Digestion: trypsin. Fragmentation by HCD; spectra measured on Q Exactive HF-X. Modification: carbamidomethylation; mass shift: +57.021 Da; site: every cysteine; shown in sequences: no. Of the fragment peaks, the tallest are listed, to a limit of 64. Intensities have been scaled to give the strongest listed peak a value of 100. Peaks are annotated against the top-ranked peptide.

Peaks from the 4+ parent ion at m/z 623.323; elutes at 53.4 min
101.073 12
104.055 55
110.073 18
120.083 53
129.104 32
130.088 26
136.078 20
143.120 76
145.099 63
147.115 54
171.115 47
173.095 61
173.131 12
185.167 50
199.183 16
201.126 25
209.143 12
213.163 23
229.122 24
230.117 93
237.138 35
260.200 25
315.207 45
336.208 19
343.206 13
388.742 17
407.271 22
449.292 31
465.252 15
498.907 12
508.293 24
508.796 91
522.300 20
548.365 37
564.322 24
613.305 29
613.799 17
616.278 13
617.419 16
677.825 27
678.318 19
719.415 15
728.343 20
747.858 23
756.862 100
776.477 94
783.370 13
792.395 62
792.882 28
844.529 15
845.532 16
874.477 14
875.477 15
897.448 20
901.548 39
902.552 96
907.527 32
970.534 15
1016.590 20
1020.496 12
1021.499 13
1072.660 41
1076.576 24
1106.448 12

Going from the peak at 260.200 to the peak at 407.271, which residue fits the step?
The difference is 147.071, which corresponds to phenylalanine (F), residue mass 147.068.

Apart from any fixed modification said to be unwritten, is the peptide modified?
No, nothing to report.

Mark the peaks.
* 756.862 = y13(2+)
* 776.477 = b7
* 230.117 = internal AGT
* 104.055 = Imm-M
* 147.115 = y1
* 120.083 = Imm-F
* 185.167 = a2
* 548.365 = b5
* 907.527 = b8
* 129.104 = y1-18
* 449.292 = b4
* 613.305 = y10(2+)
* 677.825 = y11(2+)
* 130.088 = y1-17
* 260.200 = y2
* 747.858 = y13-18(2+)
* 213.163 = b2
* 407.271 = y3
* 522.300 = y4
* 897.448 = y7
* 136.078 = Imm-Y
* 336.208 = internal VHV
* 110.073 = Imm-H
* 388.742 = b7(2+)
* 465.252 = internal HVID
* 783.370 = y6-17
* 1021.499 = y18(2+)

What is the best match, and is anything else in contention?
VIVHVIDMAGTEGRDPYDDFLK
Probability: 0.99